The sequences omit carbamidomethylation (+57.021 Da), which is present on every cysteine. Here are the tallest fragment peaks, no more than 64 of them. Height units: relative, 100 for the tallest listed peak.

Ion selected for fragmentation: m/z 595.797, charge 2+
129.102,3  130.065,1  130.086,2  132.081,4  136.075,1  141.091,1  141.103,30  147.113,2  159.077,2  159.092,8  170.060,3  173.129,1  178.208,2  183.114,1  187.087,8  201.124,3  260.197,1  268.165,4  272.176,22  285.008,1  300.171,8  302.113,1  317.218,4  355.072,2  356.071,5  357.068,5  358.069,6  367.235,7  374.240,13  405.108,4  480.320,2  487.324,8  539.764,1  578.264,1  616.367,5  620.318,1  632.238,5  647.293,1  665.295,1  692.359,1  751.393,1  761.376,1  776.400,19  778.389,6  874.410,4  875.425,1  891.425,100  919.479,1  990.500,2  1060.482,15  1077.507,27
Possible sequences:
- LWDCELGGLK, probability 60%
- LWDCELGGIK, probability 40%
Measured neutral mass: 1189.579 Da
Explained peaks (top candidate):
129.10 y1-18
130.09 y1-17
147.11 y1
159.09 imm(W)
260.20 y2
272.18 a2
300.17 b2
302.11 internal WD
317.22 y3
374.24 y4
405.11 internal DCE
487.32 y5
616.37 y6
776.40 y7
891.43 y8
1060.48 y9-17
1077.51 y9

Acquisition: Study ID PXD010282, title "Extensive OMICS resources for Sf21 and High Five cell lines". The study's record names Spodoptera frugiperda and Trichoplusia ni. Conditions of this sample: strain: High Five; material: cells; extract: tryptic peptides, high pH reversed-phase prefractionated; method: MaxQuant Andromeda peak list, HCD FTMS. Peptides were generated by digestion with trypsin. The peak lists were processed by MaxQuant, which moves fragments of known charge to their 1+ m/z.